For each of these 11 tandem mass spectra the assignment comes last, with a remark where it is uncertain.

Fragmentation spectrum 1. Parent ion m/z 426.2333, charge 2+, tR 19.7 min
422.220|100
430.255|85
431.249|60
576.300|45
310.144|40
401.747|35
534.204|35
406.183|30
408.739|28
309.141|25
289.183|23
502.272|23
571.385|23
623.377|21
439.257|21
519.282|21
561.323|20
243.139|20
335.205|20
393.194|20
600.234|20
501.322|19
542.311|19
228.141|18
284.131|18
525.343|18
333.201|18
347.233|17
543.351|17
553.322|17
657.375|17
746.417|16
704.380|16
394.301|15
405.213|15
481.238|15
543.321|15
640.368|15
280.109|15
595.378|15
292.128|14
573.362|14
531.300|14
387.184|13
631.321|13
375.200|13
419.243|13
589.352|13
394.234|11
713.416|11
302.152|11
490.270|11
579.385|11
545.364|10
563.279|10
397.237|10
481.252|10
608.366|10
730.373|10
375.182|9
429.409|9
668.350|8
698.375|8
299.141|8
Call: unidentified

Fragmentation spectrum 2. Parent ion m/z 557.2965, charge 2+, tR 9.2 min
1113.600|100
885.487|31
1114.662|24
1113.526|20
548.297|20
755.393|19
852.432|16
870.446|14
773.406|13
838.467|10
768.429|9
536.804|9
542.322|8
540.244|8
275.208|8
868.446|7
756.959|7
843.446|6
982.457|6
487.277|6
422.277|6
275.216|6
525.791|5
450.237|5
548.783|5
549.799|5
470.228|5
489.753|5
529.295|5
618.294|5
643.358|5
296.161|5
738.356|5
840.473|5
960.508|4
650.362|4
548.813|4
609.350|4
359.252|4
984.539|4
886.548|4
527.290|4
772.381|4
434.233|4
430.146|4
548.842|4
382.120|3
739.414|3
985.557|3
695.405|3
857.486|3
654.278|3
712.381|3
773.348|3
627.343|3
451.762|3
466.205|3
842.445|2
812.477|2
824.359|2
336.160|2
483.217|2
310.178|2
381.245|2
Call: EVIERENPK
Reliability: strong
Mods: none
Chemical formula: C47H80N14O17
Error: -3.7 ppm
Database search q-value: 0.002
Assignments: 643.358 (y5+) | 772.381 (y6+) | 885.487 (y7+) | 984.539 (y8+) | 627.343 (b5+) | 870.446 (b7+) | 470.228 (y4-NH3+) | 868.446 (y7-NH3+) | 434.233 (y7-H2O++) | 852.432 (b7-H2O+) | 548.297 (precursor-H2O++) | 548.783 (precursor-NH3++)

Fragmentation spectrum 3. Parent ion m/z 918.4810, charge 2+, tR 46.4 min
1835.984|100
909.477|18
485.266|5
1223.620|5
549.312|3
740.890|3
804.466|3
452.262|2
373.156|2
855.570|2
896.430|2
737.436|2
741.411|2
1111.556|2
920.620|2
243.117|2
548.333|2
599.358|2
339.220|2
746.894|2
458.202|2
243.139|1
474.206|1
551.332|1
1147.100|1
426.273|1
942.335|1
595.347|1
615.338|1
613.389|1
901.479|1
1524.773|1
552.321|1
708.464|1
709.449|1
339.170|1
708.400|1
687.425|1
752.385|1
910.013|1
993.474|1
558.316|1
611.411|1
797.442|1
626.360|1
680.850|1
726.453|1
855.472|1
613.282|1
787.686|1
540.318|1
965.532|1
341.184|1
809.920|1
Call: ELLEKIQQNMYEVAK
Reliability: strong
Mods: none
Chemical formula: C81H134N20O26S
Error: -1.3 ppm
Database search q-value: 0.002
Assignments: 1223.620 (y10+) | 740.890 (y12++) | 797.442 (y13++) | 243.139 (b2+) | 485.266 (b4+) | 726.453 (b6+) | 809.920 (b13++) | 595.347 (b5-H2O+) | 965.532 (b8-NH3+) | 909.477 (precursor-H2O++) | 1835.984 (precursor+)

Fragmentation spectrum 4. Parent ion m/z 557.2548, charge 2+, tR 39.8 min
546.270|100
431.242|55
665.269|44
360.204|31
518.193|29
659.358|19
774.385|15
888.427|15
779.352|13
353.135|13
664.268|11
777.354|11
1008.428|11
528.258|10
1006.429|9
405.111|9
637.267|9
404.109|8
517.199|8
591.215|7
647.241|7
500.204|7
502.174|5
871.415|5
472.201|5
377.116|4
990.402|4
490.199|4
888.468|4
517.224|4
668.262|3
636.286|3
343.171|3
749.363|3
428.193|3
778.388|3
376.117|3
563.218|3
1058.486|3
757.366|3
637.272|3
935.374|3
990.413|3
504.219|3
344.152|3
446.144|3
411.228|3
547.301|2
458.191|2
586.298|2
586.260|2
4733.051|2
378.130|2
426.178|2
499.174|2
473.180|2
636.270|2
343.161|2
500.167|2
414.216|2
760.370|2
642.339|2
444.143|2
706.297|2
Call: unassigned

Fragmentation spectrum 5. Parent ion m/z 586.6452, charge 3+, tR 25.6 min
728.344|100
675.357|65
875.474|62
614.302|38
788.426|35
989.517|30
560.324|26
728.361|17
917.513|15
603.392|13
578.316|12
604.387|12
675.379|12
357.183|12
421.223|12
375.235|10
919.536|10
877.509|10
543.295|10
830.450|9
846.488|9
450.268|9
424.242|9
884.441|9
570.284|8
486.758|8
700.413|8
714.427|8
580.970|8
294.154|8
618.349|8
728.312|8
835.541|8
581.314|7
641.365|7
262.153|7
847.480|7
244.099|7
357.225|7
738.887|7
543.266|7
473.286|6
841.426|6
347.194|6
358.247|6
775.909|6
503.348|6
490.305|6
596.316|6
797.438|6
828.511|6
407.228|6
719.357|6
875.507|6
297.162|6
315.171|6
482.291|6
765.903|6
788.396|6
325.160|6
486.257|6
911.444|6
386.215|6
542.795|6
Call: ARDEAANLADQLNKTK
Reliability: strong
Mods: none
Chemical formula: C72H124N24O27
Error: +4.0 ppm
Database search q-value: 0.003
Assignments: 490.305 (y4+) | 603.392 (y5+) | 846.488 (y7+) | 917.513 (y8+) | 765.903 (y14++) | 543.266 (b5+) | 614.302 (b6+) | 728.344 (b7+) | 841.426 (b8+) | 421.223 (b8++) | 358.247 (y3-H2O+) | 714.427 (y6-NH3+) | 357.225 (y6-H2O++) | 580.970 (precursor-NH3+++) | 357.183 (int. DQL)

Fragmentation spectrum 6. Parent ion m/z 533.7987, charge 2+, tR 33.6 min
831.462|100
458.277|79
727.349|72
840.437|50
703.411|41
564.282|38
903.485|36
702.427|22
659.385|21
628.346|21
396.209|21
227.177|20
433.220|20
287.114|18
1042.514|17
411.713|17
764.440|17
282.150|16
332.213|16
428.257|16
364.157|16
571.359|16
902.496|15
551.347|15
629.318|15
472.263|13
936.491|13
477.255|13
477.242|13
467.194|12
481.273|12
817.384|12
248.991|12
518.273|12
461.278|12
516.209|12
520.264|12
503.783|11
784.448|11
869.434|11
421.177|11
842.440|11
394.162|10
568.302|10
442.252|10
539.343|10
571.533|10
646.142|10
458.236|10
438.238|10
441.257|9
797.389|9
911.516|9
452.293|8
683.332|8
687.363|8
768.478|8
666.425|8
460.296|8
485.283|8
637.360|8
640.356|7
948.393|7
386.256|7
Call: unknown

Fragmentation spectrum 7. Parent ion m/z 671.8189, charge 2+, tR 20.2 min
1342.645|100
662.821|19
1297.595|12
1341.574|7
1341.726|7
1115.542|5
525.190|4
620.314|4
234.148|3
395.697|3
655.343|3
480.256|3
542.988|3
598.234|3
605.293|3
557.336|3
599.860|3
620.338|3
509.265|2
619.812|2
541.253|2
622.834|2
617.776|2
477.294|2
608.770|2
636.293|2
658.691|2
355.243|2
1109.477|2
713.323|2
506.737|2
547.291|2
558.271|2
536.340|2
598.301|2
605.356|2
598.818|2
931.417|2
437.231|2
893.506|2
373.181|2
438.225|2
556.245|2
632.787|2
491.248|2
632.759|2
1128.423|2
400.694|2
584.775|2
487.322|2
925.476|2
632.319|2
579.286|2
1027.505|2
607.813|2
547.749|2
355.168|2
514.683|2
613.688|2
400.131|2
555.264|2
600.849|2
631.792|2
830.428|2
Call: unassigned

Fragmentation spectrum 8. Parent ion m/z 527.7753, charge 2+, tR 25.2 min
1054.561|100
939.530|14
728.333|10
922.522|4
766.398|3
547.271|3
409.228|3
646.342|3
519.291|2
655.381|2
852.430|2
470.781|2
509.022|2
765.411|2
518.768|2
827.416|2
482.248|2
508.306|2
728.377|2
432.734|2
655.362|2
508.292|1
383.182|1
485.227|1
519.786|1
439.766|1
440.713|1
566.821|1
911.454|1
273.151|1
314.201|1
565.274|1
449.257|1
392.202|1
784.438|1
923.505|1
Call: DRQFVFSR
Reliability: strong
Mods: none
Chemical formula: C47H71N15O13
Error: +0.4 ppm
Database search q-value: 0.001
Assignments: 409.228 (y3+) | 508.292 (y4+) | 655.362 (y5+) | 939.530 (y7+) | 547.271 (b4+) | 646.342 (b5+) | 440.713 (b7++) | 392.202 (y3-NH3+) | 765.411 (y6-H2O+) | 766.398 (y6-NH3+) | 518.768 (precursor-H2O++) | 1054.561 (precursor+)

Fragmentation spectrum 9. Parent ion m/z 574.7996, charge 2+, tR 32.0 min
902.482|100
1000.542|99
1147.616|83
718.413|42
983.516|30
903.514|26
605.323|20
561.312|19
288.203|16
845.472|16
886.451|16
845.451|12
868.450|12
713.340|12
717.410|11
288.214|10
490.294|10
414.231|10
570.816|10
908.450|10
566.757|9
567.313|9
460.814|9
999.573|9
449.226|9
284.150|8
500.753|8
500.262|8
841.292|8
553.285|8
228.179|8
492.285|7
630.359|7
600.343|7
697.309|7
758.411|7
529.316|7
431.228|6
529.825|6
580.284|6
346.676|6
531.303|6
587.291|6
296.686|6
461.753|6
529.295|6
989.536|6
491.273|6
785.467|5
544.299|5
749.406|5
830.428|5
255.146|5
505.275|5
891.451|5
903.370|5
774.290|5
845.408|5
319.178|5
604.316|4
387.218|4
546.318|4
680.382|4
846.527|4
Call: none found

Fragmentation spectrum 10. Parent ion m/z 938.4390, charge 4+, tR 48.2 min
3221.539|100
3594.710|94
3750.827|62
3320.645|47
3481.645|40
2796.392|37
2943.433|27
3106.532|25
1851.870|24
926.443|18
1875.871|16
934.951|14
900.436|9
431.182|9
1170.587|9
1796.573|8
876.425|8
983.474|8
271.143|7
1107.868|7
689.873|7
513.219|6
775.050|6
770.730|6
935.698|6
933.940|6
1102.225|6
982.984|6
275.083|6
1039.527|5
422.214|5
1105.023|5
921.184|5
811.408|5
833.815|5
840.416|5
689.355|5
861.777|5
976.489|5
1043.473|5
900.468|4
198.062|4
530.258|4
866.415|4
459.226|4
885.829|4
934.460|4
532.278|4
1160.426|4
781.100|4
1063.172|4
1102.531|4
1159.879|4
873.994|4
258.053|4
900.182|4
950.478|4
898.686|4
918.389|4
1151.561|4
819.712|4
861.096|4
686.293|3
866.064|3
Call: GVNC(cam)VDYFTGGDKPYLITGSDDHTAKVWDYQTK
Reliability: strong
Mods: carbamidomethylation on C4
Chemical formula: C167H244N42O55S
Error: -1.0 ppm
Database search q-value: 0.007
Assignments: 840.416 (y6+) | 1851.870 (y16+) | 926.443 (y16++) | 982.984 (y17++) | 1039.527 (y18++) | 861.096 (y22+++) | 2796.392 (y25+) | 2943.433 (y26+) | 3106.532 (y27+) | 3221.539 (y28+) | 3320.645 (y29+) | 3594.710 (y31+) | 271.143 (b3+) | 431.182 (b4+) | 950.478 (b17++) | 513.219 (b5-NH3+) | 933.940 (precursor-H2O++++) | 275.083 (int. NC(cam))

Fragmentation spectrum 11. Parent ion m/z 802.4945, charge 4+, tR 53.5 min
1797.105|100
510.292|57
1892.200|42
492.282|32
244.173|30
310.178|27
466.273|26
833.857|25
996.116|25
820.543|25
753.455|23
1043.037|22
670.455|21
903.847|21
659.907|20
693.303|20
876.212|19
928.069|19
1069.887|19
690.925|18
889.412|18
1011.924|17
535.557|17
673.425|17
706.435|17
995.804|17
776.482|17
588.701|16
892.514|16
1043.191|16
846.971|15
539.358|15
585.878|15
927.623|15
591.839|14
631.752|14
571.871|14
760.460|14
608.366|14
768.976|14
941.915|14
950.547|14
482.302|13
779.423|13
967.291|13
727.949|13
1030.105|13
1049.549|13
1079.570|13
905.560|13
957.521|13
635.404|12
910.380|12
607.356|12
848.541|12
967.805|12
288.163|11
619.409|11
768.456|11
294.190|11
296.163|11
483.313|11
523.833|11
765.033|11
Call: no reliable match

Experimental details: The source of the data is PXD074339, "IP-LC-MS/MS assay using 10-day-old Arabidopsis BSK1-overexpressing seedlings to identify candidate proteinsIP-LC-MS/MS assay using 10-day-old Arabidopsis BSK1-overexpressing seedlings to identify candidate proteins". The sample comes from Arabidopsis thaliana. The proteins had been digested by trypsin. MS/MS on timsTOF Pro, fragmentation by CID.